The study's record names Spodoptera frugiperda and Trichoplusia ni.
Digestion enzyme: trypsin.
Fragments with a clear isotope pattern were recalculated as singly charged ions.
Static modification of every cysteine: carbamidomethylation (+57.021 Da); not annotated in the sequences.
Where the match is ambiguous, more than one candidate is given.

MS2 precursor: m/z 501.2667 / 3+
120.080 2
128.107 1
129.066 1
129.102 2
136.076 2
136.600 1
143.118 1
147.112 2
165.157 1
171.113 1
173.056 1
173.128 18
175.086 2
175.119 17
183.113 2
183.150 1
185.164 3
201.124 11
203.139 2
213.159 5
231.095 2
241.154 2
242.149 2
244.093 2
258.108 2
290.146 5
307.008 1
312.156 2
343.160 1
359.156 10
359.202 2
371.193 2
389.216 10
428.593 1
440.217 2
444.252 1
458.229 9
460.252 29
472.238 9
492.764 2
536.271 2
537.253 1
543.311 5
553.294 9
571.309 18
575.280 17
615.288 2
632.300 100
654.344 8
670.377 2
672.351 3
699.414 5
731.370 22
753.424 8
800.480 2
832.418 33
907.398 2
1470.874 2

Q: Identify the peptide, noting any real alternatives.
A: VTEQLVTVGDAVDR, 99%

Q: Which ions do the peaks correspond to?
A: y6 = 632.300, y8 = 832.418, y4 = 460.252, y7 = 731.370, b5 = 571.309, a2 = 173.128, y5 = 575.280, y1 = 175.119, b2 = 201.124, int. TEQ = 359.156, y3 = 389.216, b4 = 458.229, b5-H2O = 553.294, int. TEQL = 472.238, y2 = 290.146, int. LV = 213.159, a5 = 543.311, int. LV-CO = 185.164, b2-H2O = 183.113, int. QL = 242.149, int. EQ = 258.108, int. GDA = 244.093, int. EQL = 371.193, b6 = 670.377, b4-H2O = 440.217, b3-H2O = 312.156, int. GD = 173.056, int. VGDA = 343.160, int. AV-CO = 143.118, int. AV = 171.113

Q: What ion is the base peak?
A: m/z 632.300 is labelled y6, which refers to the last 6 residues (GDAVDR), charge 1+.